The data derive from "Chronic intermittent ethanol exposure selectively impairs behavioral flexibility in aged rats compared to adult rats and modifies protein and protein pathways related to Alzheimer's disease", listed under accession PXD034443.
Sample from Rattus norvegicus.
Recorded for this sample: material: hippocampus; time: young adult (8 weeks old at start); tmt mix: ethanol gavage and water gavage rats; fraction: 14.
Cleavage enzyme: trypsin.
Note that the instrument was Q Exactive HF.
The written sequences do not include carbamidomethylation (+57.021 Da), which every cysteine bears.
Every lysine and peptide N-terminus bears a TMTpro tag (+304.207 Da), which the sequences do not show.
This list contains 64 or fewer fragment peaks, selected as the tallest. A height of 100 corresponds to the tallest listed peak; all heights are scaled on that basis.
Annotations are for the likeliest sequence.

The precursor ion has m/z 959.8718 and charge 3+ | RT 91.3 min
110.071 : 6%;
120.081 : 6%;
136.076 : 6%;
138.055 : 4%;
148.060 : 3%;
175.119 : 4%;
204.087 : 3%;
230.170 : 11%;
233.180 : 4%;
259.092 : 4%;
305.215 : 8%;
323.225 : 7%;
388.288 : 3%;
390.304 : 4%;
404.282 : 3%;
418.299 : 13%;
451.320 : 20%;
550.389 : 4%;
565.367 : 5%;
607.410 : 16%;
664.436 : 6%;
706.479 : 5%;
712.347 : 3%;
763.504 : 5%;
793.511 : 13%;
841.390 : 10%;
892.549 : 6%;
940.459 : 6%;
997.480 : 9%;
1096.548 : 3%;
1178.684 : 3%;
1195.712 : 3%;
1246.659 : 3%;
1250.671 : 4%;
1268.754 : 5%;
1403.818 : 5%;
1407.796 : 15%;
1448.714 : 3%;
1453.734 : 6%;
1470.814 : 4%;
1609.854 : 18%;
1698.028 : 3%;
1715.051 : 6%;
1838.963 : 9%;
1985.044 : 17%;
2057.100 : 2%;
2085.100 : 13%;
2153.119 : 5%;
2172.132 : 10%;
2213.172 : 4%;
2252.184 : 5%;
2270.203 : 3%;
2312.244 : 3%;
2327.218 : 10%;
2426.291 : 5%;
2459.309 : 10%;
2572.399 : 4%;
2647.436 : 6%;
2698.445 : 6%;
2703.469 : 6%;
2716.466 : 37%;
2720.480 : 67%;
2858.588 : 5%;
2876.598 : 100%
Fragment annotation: 451.320 [y1 +K] | 550.389 [y2 +V] | 607.410 [y3 +G] | 706.479 [y4 +V] | 793.511 [y5 +S] | 1268.754 [y9] | 1470.814 [y11 +SD] | 418.299 [b1 +I] | 565.367 [b2 +F] | 664.436 [b3 +V] | 763.504 [b4 +V] | 892.549 [b5 +E] | 1195.712 [b7 +FR] | 1407.796 [b9 +PD] | 1609.854 [b11 +SD] | 1838.963 [b13 +TQ] | 2085.100 [b15 +FV] | 2172.132 [b16 +S] | 1178.684 [b7-NH3] | 390.304 [a1] | 2057.100 [a15] | 120.081 [F immonium] | 305.215 [intact tag]
Possible sequences:
- IFVVEFRPDSDTQFVSVGVK - 99%
Precursor mass error: +0.1 ppm
Explained intensity: 32%
Observed mass: 2876.594 Da
Order not fixed by the main ion series: F6-R7, P8-D9, S10-D11, T12-Q13, F14-V15